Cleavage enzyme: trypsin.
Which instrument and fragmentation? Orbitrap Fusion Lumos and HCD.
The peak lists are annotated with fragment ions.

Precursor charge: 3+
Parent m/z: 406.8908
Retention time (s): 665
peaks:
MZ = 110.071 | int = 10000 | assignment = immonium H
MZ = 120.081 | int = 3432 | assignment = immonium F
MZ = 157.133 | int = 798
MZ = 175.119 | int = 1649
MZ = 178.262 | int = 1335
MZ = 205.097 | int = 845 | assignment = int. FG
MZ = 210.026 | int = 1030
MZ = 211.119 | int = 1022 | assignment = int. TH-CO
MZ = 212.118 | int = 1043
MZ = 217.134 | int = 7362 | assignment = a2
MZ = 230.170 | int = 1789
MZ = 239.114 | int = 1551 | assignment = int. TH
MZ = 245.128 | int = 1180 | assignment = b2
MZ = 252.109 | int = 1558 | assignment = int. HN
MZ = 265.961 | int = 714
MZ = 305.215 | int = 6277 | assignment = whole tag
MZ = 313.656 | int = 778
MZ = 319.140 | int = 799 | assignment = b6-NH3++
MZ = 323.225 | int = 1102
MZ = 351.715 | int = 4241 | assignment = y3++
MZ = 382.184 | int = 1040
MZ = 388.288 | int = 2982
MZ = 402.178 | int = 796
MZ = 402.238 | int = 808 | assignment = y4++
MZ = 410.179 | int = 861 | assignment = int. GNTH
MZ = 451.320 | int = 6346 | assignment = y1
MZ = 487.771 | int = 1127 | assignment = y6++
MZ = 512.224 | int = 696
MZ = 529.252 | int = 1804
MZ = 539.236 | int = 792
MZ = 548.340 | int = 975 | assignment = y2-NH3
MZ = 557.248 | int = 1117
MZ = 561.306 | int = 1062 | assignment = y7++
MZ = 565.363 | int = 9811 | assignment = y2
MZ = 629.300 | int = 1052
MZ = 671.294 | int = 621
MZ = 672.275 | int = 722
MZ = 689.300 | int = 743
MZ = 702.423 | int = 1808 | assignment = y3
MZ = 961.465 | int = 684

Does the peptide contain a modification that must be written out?
Yes; a TMTpro tag on K8.

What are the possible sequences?
PFGNTHNK[TMTpro] (0.99)

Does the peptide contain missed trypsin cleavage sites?
Zero missed sites.

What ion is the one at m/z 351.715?
The peak at m/z 351.715 is assigned to y3++, which represents the last 3 residues (HNK), charge 2+.